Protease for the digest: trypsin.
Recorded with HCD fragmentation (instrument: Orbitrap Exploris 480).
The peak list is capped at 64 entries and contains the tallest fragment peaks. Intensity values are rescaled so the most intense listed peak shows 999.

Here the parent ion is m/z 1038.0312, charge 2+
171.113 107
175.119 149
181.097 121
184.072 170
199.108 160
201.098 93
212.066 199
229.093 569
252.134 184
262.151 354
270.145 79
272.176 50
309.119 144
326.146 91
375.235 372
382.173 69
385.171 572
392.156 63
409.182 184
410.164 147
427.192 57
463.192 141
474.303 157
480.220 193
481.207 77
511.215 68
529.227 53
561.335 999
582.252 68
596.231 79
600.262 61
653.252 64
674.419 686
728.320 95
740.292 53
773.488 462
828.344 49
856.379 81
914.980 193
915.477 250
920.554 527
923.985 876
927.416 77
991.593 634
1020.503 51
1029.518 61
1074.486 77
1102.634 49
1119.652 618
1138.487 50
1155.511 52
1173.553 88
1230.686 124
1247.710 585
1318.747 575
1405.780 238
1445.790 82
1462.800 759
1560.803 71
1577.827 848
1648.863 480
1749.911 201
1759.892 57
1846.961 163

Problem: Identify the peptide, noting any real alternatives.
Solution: NNPTADGSAQQAFVISVISR, 99%

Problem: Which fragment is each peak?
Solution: 175.119 y1; 262.151 y2; 375.235 y3; 474.303 y4; 561.335 y5; 674.419 y6; 773.488 y7; 920.554 y8; 991.593 y9; 1119.652 y10; 1247.710 y11; 1318.747 y12; 1405.780 y13; 1462.800 y14; 1577.827 y15; 1648.863 y16; 1749.911 y17; 1846.961 y18; 923.985 y18^2; 229.093 b2; 326.146 b3; 427.192 b4; 828.344 b9; 1155.511 b12; 1102.634 y10-NH3; 1230.686 y11-NH3; 1560.803 y15-NH3; 914.980 y18-H2O^2; 915.477 y18-NH3^2; 212.066 b2-NH3; 309.119 b3-NH3; 409.182 b4-H2O; 410.164 b4-NH3; 480.220 b5-H2O; 481.207 b5-NH3; 596.231 b6-NH3; 653.252 b7-NH3; 201.098 a2; 1029.518 prec-NH3^2; 171.113 int. PT-CO; 181.097 int. PT-H2O; 199.108 int. PT; 252.134 int. PTA-H2O; 270.145 int. PTA; 385.171 int. PTAD; 529.227 int. PTADGS